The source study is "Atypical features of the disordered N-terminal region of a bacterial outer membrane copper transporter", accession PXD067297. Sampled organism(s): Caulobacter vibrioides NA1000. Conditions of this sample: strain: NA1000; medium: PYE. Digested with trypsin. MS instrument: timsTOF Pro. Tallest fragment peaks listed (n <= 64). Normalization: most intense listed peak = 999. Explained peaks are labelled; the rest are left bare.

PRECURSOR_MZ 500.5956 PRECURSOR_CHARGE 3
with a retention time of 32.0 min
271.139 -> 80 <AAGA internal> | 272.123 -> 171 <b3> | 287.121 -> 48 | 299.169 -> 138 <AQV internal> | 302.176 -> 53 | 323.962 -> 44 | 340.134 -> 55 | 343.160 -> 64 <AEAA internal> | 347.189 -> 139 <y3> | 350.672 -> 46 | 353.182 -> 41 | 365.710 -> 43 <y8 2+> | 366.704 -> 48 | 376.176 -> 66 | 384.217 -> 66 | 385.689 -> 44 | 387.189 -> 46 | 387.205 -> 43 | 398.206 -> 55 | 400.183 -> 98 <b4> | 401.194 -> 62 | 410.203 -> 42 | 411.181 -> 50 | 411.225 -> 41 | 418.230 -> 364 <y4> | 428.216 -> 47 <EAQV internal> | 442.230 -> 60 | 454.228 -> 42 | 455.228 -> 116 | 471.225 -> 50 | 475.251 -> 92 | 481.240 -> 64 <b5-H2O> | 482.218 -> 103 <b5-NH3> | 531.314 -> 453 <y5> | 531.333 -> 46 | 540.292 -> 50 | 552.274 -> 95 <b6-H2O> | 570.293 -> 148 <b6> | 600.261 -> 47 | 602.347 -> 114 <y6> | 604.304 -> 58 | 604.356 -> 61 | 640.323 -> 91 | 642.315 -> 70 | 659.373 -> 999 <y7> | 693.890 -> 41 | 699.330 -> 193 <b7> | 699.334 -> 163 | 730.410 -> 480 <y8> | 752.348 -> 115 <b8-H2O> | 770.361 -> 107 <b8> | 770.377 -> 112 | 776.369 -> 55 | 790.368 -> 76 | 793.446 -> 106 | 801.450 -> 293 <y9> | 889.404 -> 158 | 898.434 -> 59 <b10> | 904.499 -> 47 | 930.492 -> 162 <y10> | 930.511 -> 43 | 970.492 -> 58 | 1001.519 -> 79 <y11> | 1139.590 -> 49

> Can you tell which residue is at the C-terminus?
Lysine (K).

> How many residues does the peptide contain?
16 residues.

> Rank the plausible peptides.
AEAQVAEAAGALAEAK (prob. 99%)

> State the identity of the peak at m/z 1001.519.
It is y11 at m/z 1001.519: the last 11 residues (AEAAGALAEAK), charge 1+.